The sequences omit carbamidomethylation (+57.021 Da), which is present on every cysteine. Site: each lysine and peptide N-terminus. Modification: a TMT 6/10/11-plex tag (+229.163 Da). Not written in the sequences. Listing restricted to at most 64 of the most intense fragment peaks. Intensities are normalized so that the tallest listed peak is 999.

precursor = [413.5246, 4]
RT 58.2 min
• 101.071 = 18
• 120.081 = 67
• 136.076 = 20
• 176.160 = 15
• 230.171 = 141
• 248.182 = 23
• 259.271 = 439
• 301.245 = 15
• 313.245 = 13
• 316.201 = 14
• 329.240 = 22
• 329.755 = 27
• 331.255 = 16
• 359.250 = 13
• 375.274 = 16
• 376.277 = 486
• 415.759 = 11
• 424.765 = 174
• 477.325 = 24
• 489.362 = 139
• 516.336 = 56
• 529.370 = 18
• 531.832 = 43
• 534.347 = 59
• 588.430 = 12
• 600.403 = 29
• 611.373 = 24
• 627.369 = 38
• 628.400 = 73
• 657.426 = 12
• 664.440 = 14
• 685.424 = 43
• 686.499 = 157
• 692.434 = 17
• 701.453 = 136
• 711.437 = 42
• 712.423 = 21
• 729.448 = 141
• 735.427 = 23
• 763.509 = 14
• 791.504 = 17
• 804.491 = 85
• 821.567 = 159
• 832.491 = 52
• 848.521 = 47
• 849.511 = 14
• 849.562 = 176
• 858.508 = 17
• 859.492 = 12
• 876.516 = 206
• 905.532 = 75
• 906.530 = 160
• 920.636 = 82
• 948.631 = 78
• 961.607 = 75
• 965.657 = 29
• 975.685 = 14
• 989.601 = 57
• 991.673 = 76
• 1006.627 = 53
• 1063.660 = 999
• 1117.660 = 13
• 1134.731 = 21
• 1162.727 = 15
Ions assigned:
- 136.076: Imm-Y
- 230.171: cleaved tag
- 301.245: a1+
- 329.240: b1+
- 359.250: y1-NH3+
- 376.277: y1+
- 489.362: y2+
- 588.430: y3+
- 686.499: b2+
- 735.427: int KYVD
- 821.567: a3+
- 849.562: b3+
- 920.636: a4+
- 948.631: b4+
- 1063.660: b5+
- 1134.731: a6+
- 1162.727: b6+
Potential peptides: {"VKYVDVIK": 0.99}
PTMs: only the fixed ones | Theoretical neutral mass: 1650.0689 Da | Precursor mass error: +0.3 ppm | Explained intensity: 49% | Cleavages seen: 7 of 7 | From protein: Spore coat protein E (cotE, P14016) | Residues: 81-88 | Observed mass: 1650.069 Da | Stretches of unproven order: none
Likely co-fragmented peptide: RLETFLQGTK/4 at m/z 413.50, with y2+ 477.325, y3+ 534.347, b3+ 628.400, b4+ 729.448, b5+ 876.516, b6+ 989.601, b7+ 1117.660

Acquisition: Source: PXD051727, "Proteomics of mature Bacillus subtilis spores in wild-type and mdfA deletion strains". Sample organism: Bacillus subtilis PY79. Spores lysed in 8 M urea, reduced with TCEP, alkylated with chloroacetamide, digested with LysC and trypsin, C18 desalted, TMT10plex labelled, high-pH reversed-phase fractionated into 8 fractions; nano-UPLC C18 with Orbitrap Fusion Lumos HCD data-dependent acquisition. Experimental condition: strain: PY79; material: mature spores; extract: high pH reversed-phase peptide fraction; fraction: 7. The proteins were cleaved with trypsin.